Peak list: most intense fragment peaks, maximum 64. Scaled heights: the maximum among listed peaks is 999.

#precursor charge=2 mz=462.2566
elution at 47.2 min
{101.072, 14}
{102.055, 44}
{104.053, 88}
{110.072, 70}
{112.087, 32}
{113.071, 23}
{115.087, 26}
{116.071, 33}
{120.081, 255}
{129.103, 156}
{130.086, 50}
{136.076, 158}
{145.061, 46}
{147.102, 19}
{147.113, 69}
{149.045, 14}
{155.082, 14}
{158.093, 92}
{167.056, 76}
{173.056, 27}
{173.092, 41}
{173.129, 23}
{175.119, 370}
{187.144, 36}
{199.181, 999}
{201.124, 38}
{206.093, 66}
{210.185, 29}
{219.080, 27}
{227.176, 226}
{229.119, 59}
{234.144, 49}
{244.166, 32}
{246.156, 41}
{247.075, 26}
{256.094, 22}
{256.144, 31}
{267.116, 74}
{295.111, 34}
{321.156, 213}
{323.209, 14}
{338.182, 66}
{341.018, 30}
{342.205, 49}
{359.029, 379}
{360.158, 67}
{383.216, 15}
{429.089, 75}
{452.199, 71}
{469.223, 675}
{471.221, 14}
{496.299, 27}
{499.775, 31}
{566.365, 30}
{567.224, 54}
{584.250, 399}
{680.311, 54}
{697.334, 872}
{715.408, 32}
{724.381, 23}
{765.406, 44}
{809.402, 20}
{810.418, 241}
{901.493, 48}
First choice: LLLDMYR (0.98)
PTMs: none
Calculated mass: 922.4946 Da
Precursor error: +4.4 ppm
Intensity explained: 70%
Bonds covered: 6 of 6
Order not shown by the fragments: none
Peak identities:
175.119 → y1
338.182 → y2
469.223 → y3
584.250 → y4
697.334 → y5
810.418 → y6
227.176 → b2
158.093 → y1-NH3
321.156 → y2-NH3
452.199 → y3-NH3
567.224 → y4-NH3
680.311 → y5-NH3
199.181 → a2
201.124 → int LD-CO
219.080 → int DM-CO
229.119 → int LD
247.075 → int DM
267.116 → int MY-CO
295.111 → int MY
342.205 → int LLD
360.158 → int LDM
104.053 → immonium M
112.087 → immonium R-NH3
136.076 → immonium Y

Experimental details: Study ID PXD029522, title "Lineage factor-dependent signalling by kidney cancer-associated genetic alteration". Origin (species): Homo sapiens. The sample: material: cells; health: clear cell renal cell carcinoma; treatment: anti-PAX8 pull-down. The protease used was trypsin. The instrument was Q Exactive, and the fragmentation method was HCD.